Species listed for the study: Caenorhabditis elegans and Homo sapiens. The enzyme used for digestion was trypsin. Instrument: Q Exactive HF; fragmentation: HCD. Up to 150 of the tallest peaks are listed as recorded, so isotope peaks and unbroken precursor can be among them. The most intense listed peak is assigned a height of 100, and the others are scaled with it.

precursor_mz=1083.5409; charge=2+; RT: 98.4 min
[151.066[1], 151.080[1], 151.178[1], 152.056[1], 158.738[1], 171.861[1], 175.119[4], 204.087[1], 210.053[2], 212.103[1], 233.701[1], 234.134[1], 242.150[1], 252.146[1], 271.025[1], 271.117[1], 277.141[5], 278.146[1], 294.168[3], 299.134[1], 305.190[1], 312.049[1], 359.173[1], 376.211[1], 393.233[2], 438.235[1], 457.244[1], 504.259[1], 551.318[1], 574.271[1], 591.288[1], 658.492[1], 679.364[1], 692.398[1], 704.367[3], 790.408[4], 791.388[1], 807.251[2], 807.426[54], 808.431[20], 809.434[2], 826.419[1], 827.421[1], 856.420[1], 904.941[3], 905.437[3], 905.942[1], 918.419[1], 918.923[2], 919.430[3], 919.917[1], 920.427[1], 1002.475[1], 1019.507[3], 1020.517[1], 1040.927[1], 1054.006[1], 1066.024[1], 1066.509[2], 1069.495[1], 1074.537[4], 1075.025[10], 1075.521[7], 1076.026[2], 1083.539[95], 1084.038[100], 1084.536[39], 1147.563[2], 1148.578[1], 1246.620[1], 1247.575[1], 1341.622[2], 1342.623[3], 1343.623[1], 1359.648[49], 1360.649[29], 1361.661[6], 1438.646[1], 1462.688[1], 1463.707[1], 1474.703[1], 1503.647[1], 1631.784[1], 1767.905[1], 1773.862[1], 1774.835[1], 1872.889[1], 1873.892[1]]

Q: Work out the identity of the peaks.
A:
175.119: y1
212.103: int(PN)
277.141: b2-17
278.146: b2-17 13C
294.168: b2
359.173: y3-17
376.211: b3-17
393.233: b3
504.259: y5
591.288: y6
692.398: b5
704.367: y7
790.408: b6-17
807.426: b6
808.431: b6 13C
809.434: b6 13C2
1002.475: y10-17
1019.507: y10
1020.517: y10 13C
1074.537: prec-18(2+)
1075.025: prec-17(2+)
1075.521: prec-17(2+) 13C
1076.026: prec-17(2+) 13C2
1083.539: prec(2+)
1084.038: prec(2+) 13C
1084.536: prec(2+) 13C2
1147.563: b9
1246.620: b10
1341.622: y13-18
1342.623: y13-17
1343.623: y13-17 13C
1359.648: y13
1360.649: y13 13C
1361.661: y13 13C2
1462.688: b12
1474.703: y14
1773.862: y16
1872.889: y17
1873.892: y17 13C

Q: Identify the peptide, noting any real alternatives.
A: HRVWLDPNEVSEISGANSR (99%)

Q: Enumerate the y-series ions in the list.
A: y1, y5, y6, y7, y10, y13, y14, y16 and y17.